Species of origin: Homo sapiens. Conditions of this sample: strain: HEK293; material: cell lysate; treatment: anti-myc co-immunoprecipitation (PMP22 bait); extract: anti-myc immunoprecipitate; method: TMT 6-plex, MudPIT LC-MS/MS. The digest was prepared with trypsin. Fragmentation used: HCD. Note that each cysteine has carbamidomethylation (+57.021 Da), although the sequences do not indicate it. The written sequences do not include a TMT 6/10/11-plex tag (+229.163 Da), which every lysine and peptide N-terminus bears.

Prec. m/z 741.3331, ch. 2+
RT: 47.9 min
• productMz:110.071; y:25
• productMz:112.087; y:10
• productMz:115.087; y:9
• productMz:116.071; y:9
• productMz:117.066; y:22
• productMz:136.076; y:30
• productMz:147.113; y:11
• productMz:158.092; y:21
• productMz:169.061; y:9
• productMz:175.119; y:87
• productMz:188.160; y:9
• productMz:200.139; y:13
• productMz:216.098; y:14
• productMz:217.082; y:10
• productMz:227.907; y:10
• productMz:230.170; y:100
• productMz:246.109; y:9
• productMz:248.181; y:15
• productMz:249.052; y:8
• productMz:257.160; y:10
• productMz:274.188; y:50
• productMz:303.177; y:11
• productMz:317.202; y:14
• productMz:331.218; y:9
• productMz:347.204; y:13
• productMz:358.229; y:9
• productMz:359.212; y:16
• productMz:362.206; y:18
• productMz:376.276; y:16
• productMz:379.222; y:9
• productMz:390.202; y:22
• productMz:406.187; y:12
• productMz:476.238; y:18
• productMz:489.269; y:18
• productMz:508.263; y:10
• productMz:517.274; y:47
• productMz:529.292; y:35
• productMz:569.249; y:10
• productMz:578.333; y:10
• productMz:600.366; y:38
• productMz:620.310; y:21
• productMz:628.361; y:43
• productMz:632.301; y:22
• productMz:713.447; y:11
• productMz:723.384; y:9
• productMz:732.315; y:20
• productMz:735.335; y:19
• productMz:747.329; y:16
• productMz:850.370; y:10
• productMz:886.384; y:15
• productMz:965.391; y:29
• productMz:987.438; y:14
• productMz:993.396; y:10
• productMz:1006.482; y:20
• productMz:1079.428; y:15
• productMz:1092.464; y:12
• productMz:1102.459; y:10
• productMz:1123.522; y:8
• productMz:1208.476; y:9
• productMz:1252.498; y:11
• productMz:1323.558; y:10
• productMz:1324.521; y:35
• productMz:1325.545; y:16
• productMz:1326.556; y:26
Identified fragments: 112.09 (imm. R-NH3), 158.09 (y1-NH3), 175.12 (y1), 230.17 (whole tag), 257.16 (y2-NH3), 274.19 (y2), 362.21 (a1), 390.20 (b1), 489.27 (b2), 517.27 (y4), 620.31 (b3), 632.30 (y5), 735.34 (b4), 747.33 (y6), 850.37 (b5), 965.39 (b6), 993.40 (y8), 1079.43 (b7), 1092.46 (y9), 1208.48 (b8)
Best hit: CVMDDDNEVR, probability 99%
Modifications: only the fixed ones | Elemental formula: C55[13C]4H97N16[15N]O23S2 | From protein: Coatomer subunit gamma-1 (COPG1, Q9Y678) | Location: 516-525